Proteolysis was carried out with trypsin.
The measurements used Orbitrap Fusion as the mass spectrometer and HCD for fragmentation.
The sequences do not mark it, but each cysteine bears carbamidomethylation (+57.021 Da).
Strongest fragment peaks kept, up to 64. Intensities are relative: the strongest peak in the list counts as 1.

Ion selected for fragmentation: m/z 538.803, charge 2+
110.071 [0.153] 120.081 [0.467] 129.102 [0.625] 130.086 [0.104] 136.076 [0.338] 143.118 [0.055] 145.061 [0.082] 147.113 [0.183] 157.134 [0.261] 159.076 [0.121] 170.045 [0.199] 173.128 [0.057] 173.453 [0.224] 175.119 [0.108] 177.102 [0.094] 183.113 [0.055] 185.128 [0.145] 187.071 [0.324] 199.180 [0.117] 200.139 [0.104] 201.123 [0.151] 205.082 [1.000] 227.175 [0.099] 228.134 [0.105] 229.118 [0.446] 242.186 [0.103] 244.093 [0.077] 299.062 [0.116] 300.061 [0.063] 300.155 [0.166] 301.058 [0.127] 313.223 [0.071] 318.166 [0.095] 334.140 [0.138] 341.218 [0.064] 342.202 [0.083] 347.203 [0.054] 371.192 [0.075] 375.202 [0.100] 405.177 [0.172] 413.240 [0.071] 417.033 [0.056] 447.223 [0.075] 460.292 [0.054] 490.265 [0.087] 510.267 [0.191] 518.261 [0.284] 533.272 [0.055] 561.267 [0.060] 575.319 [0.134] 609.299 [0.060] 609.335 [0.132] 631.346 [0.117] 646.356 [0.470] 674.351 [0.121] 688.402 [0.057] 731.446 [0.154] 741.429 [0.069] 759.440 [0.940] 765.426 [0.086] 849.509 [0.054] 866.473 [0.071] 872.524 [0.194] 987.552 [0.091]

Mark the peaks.
- 205.082: y2 +DA
- 318.166: y3 +L
- 242.186: b2 +LK
- 313.223: b3 +A
- 460.292: b4 +F
- 575.319: b5 +D
- 646.356: b6 +A
- 759.440: b7 +L
- 872.524: b8 +L
- 987.552: b9 +D
- 187.071: y2-H2O
- 300.155: y3-H2O
- 413.240: y4-H2O
- 741.429: b7-H2O
- 731.446: a7
- 334.140: int AFD
- 342.202: int LLD
- 405.177: int AFDA
- 447.223: int FDAL
- 120.081: imm(F)

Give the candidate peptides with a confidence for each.
LKAFDALLDA, 99%

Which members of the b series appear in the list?
b2, b3, b4, b5, b6, b7, b8 and b9.

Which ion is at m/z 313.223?
m/z 313.223 is identified as b3, representing the first 3 residues (LKA), charge 1+.

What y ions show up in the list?
y2 and y3.